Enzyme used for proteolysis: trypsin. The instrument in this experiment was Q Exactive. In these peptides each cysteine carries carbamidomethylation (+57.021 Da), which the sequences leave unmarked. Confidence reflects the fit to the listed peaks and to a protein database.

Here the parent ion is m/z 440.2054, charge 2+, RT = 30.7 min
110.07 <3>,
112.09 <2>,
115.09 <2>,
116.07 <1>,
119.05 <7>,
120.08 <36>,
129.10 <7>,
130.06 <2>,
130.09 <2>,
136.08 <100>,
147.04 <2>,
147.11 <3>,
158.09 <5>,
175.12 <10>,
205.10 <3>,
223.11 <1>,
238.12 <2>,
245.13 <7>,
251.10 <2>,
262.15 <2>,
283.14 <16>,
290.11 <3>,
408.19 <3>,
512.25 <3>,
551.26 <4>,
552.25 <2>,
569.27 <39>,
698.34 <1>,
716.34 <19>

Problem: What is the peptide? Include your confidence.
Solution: YFGSYSR
Chance of being right: 0.99

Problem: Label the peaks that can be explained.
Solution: 175.12 = y1+, 262.15 = y2+, 512.25 = y4+, 569.27 = y5+, 716.34 = y6+, 158.09 = y1-NH3+, 245.13 = y2-NH3+, 408.19 = y3-NH3+, 551.26 = y5-H2O+, 552.25 = y5-NH3+, 283.14 = a2+, 205.10 = FG internal, 223.11 = SY-CO internal, 251.10 = SY internal, 112.09 = imm. R-NH3, 120.08 = imm. F, 136.08 = imm. Y

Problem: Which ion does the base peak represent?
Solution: m/z 136.08, ion imm. Y, the immonium ion of tyrosine.

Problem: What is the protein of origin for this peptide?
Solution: HAMP domain-containing protein (FUT82_09695, A0AAE6ITX7, Treponema phagedenis), residues 264 to 270; it is shared, with other genes numbering 1.